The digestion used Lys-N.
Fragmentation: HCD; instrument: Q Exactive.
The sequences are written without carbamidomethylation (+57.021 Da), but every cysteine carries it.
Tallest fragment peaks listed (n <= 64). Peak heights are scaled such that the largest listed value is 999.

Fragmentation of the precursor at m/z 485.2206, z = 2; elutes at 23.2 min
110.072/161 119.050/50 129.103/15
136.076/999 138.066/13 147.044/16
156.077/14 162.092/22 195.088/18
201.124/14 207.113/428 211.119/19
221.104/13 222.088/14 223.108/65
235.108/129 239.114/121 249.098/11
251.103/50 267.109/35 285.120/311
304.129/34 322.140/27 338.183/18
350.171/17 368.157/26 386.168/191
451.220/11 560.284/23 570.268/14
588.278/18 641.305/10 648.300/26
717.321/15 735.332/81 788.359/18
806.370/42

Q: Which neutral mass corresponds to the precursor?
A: (m/z − 1.00728) × 2 = 968.427 Da.

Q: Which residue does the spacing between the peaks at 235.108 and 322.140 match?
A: A gap of 87.032 fits serine (S), residue mass 87.032.

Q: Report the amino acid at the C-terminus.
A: That is glutamate (E).

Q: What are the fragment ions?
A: 285.120 (y2 +HE), 386.168 (y3 +T), 648.300 (y5 +YV), 735.332 (y6 +S), 806.370 (y7 +A), 235.108 (b2 +YA), 322.140 (b3 +S), 267.109 (y2-H2O), 368.157 (y3-H2O), 717.321 (y6-H2O), 788.359 (y7-H2O), 304.129 (b3-H2O), 207.113 (a2), 201.124 (int. VT), 211.119 (int. TH-CO), 221.104 (int. TH-H2O), 223.108 (int. SY-CO), 239.114 (int. TH), 251.103 (int. SY), 338.183 (int. VTH), 350.171 (int. SYV), 451.220 (int. SYVT), 110.072 (imm H), 136.076 (imm Y)

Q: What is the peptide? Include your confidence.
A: YASYVTHE
Reliability: 99%